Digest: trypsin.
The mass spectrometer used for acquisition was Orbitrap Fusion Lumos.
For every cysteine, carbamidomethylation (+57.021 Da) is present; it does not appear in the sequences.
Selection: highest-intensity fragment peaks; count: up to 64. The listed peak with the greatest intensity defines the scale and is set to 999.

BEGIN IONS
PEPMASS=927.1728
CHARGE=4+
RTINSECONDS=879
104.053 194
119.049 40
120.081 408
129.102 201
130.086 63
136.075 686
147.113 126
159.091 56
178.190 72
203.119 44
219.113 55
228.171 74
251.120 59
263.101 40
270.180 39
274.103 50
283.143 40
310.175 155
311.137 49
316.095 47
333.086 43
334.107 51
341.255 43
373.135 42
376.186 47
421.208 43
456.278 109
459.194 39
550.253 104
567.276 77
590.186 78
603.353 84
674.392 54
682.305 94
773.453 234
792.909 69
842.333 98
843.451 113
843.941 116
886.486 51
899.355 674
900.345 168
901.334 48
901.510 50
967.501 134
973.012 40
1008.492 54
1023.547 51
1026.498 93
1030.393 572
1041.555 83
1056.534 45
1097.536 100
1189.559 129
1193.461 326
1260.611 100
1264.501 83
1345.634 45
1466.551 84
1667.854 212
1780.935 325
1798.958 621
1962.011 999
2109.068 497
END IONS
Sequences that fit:
1. VKLDFVAPATGAHNYTLYFMSDAYMGCDQEYK, 99%
Modifications: only the fixed ones; Chemical formula: C167H241N39O51S3; Error: -0.1 ppm; Share of listed intensity explained: 80%; Backbone bonds with an ion: 19 of 31; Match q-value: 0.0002
Peak labels: {"1962.011": "b18", "136.075": "imm. Y", "899.355": "y7", "1798.958": "b17", "1030.393": "y8", "2109.068": "b19", "120.081": "imm. F", "1193.461": "y9", "1780.935": "b17-H2O", "773.453": "b7", "1667.854": "b16-H2O", "129.102": "y1-H2O", "104.053": "imm. M", "310.175": "y2", "147.113": "y1", "456.278": "b4", "550.253": "y4-NH3", "842.333": "y6", "682.305": "y5", "603.353": "b5", "1466.551": "y12", "1264.501": "y10", "567.276": "y4", "228.171": "b2", "792.909": "b15++", "130.086": "y1-NH3", "334.107": "int MSD", "274.103": "int SDA", "311.137": "int YF", "376.186": "int LDF", "316.095": "int MSD-H2O", "421.208": "y3-H2O", "333.086": "int GCD", "341.255": "b3", "373.135": "int DQE", "283.143": "int YF-CO", "263.101": "int DF"}